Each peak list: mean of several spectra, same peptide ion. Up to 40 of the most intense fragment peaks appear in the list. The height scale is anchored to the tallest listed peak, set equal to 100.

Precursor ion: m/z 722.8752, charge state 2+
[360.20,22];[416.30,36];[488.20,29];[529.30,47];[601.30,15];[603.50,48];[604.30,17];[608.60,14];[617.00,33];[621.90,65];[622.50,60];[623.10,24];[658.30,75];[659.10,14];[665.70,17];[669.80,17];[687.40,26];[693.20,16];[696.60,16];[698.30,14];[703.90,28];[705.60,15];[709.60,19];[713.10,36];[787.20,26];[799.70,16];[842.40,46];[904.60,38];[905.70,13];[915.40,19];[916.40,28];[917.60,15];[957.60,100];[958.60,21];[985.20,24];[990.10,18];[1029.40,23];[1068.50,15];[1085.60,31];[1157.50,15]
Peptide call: DPFQDIAELQLR
Confidence: 99%
Theoretical neutral mass: 1443.7358 Da
Intensity explained: 56%
What each peak is:
- 957.60: y8
- 658.30: y5
- 603.50: b5
- 529.30: y4
- 842.40: y7
- 416.30: y3
- 617.00: y10(2+)
- 1085.60: y9
- 488.20: b4
- 916.40: b8
- 787.20: b7
- 1029.40: b9
- 360.20: b3
- 958.60: y8 13C
- 665.70: y11(2+)
- 917.60: b8 13C
- 1068.50: y9-NH3
- 1157.50: b10
- 698.30: b6-H2O

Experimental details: Biological source: Schizosaccharomyces pombe. Note that fragmentation was by CID. Expect fragment mass errors of up to 0.5 m/z.